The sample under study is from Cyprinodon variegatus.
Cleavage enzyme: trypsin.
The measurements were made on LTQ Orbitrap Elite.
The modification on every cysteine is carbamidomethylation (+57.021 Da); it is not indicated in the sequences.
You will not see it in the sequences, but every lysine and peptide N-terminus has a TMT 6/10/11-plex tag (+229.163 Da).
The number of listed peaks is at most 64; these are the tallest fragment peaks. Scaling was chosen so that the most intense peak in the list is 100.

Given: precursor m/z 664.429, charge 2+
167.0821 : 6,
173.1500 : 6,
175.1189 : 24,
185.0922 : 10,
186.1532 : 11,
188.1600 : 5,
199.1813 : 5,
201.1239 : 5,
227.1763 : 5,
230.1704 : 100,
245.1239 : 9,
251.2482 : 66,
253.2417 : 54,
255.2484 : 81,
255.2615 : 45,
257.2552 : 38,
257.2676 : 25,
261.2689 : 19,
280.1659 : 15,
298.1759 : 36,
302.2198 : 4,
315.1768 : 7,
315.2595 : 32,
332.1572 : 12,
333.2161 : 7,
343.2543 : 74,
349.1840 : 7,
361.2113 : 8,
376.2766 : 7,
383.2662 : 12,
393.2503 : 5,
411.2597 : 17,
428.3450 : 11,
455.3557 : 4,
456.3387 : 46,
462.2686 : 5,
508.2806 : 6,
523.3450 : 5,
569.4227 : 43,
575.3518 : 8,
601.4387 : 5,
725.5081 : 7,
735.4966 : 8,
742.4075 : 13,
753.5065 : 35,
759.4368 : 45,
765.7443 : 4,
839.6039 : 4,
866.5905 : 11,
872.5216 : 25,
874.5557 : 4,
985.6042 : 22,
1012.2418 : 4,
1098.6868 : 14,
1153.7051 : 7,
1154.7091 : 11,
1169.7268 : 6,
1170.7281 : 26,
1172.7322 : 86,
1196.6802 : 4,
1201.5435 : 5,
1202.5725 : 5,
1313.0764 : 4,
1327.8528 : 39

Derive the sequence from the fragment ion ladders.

A precursor at m/z 664.429 with charge 2+ means a neutral mass of 1326.843 Da.

Start at 19.018 (water plus a proton) and follow the y series from the C-terminus:
y1 175.1189: +156.1011 = R
y3 349.1840: +174.0651 = possibly S + S
y4 462.2686: +113.0846 = L/I
y5 575.3518: +113.0832 = L/I
y7 759.4368: +184.0850 = a mass that would fit P + S
y8 872.5216: +113.0848 = L/I
y9 985.6042: +113.0826 = L/I
Beyond the last y ion, up to the whole peptide (MH+): 342.25 = L/I with the terminal +229.16

b series | from N-terminus | start H+ (1.007):
b1 343.2543: +342.2470 = L/I with the terminal +229.16
b2 456.3387: +113.0844 = L/I
b3 569.4227: +113.0840 = L/I
b5 753.5065: +184.0838 = a mass that would fit P + S
b6 866.5905: +113.0840 = L/I

Reading, N- to C-terminus: LLL{184.0838}LL{174.0651}R (unresolved stretches are given as masses). Each L may be isoleucine.

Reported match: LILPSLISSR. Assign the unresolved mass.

184.0838 Da is PS, whose residues add up to 184.085.
174.0651 Da is SS, whose residues add up to 174.064.
Peptide mass: 1326.844 Da (calculated).

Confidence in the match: 99%
Fragment ions: 175.1189 = y1 +R, 349.1840 = y3 +SS, 462.2686 = y4 +I, 575.3518 = y5 +L, 759.4368 = y7 +PS, 872.5216 = y8 +L, 985.6042 = y9 +I, 343.2543 = b1 +L, 456.3387 = b2 +I, 569.4227 = b3 +L, 753.5065 = b5 +PS, 866.5905 = b6 +L, 245.1239 = y2-NH3, 332.1572 = y3-NH3, 742.4075 = y7-NH3, 735.4966 = b5-H2O, 315.2595 = a1, 428.3450 = a2, 725.5081 = a5, 1327.8528 = precursor, 280.1659 = int LPS-H2O, 298.1759 = int LPS, 411.2597 = int ILPS, 230.1704 = whole tag